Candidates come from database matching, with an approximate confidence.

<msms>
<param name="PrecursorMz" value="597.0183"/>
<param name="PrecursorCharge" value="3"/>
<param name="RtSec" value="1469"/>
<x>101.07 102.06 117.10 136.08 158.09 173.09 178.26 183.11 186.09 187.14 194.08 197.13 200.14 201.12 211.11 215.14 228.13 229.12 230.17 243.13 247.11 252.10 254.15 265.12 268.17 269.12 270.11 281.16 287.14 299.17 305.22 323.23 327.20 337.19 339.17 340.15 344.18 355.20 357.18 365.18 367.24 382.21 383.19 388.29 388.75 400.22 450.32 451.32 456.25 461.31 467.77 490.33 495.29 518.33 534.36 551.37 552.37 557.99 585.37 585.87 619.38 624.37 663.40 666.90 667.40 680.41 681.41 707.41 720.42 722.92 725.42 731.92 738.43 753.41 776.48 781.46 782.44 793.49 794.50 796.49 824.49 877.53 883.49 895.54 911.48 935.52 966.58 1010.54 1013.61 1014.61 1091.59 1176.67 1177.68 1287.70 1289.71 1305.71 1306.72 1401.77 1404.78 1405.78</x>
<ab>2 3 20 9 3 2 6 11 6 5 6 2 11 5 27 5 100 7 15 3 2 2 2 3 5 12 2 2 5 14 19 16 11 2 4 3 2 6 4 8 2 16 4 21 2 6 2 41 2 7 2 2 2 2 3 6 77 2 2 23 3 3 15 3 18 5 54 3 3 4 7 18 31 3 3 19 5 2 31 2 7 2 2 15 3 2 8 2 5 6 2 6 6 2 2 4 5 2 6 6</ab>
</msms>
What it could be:
1. VQVEYK(tmtpro)GETK(tmtpro) 99%
Modified residues: a TMTpro tag on K6 and a TMTpro tag on K10
Chemical formula: C68[13C]14H135N15[15N]4O24
Monoisotopic mass: 1788.0278 Da
Protein: Heat shock cognate 71 kDa protein (Hspa8, P63017)
Species: Mus musculus
Residues the ladder does not order: V1-Q2
Peak annotations: 101.07 Q immonium, 102.06 E immonium, 136.08 Y immonium, 200.14 a2+, 201.12 int VE-CO, 211.11 b2-NH3+, 228.13 b2+, 229.12 int VE, 305.22 whole tag, 327.20 b3+, 339.17 int QVE-H2O, 357.18 int QVE, 451.32 y1+, 456.25 b4+, 490.33 int K(tmtpro)G, 534.36 y2-H2O+, 552.37 y2+, 585.87 y5++, 619.38 int K(tmtpro)GE, 663.40 y3-H2O+, 667.40 y6++, 681.41 y3+, 707.41 int EYK(tmtpro)-H2O, 720.42 y4-H2O+, 722.92 y7-H2O++, 725.42 int EYK(tmtpro), 731.92 y7++, 738.43 y4+, 781.46 y8++, 782.44 int EYK(tmtpro)G, 824.49 int VEYK(tmtpro)

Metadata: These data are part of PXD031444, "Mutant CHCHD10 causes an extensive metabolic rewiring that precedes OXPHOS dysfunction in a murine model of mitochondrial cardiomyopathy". Sample: Mus musculus. Experimental condition: material: heart. Digestion was done with trypsin. The measurements used Orbitrap Fusion Lumos as the mass spectrometer and HCD for fragmentation.